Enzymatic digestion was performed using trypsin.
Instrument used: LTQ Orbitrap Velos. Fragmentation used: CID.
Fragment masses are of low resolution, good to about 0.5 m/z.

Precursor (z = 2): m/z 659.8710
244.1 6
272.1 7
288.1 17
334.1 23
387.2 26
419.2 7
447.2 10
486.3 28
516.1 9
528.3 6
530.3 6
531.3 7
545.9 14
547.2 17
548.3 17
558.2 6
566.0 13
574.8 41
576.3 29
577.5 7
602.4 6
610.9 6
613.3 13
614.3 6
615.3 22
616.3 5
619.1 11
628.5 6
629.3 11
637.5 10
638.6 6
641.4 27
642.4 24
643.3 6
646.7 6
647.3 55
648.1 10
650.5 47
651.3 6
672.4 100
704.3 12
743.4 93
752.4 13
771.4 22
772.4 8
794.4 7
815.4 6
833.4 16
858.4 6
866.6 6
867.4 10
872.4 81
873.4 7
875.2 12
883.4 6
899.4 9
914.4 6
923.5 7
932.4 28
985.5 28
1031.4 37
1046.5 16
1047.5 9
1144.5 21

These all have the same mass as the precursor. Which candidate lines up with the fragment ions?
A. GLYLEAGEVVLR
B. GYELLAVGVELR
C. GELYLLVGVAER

Option A: GLYLEAGEVVLR. b and y ions with a match: 18 for A, 8 for B and 4 for C.

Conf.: very strong
Ion assignments: 288.1 [y2 +LR]; 387.2 [y3 +V]; 486.3 [y4 +V]; 615.3 [y5 +E]; 672.4 [y6 +G]; 743.4 [y7 +A]; 872.4 [y8 +E]; 985.5 [y9 +L]; 574.8 [y10 2+ +Y]; 334.1 [b3 +GLY]; 447.2 [b4 +L]; 576.3 [b5 +E]; 647.3 [b6 +A]; 704.3 [b7 +G]; 833.4 [b8 +E]; 932.4 [b9 +V]; 1031.4 [b10 +V]; 1144.5 [b11 +L]; 558.2 [b5-H2O]; 629.3 [b6-H2O]; 815.4 [b8-H2O]; 914.4 [b9-H2O]; 419.2 [a4]; 650.5 [prec-H2O 2+]; 616.3 [y5 isotope]; 873.4 [y8 isotope]